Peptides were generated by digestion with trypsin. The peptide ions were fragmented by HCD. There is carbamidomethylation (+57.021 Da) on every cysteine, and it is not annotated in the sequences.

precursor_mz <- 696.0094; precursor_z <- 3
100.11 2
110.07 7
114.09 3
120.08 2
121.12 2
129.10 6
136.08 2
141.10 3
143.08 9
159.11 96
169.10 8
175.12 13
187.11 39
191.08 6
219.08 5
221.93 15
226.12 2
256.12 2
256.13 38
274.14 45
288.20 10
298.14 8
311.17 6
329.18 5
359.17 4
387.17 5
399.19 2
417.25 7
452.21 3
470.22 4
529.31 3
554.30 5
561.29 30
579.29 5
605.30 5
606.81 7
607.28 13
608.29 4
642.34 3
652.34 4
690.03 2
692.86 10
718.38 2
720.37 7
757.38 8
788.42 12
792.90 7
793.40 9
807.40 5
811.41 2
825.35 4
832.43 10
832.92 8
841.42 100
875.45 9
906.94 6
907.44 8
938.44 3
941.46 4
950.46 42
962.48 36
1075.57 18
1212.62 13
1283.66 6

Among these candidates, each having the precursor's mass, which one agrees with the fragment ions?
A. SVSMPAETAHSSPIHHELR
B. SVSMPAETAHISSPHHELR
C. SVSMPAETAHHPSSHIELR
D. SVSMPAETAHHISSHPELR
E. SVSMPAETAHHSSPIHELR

(B)
Matching b and y ions: 17 for A, 20 for B, 16 for C, 16 for D and 17 for E.

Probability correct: 0.99
Assigned peaks:
110.07 → immonium H
159.11 → a2
169.10 → b2-H2O
175.12 → y1
187.11 → b2
191.08 → SM-CO internal
219.08 → SM internal
256.13 → b3-H2O
274.14 → b3
288.20 → y2
298.14 → PAE internal
387.17 → b4-H2O
399.19 → PAET internal
417.25 → y3
470.22 → PAETA internal
554.30 → y4
606.81 → y10^2
642.34 → y11^2
692.86 → y12^2
757.38 → y13^2
788.42 → y6
792.90 → y14^2
793.40 → y14^2 M+1
832.92 → y15-NH3^2
841.42 → y15^2
875.45 → y7
906.94 → y16^2
907.44 → y16^2 M+1
941.46 → y17-H2O^2
950.46 → y17^2
962.48 → y8
1075.57 → y9
1212.62 → y10
1283.66 → y11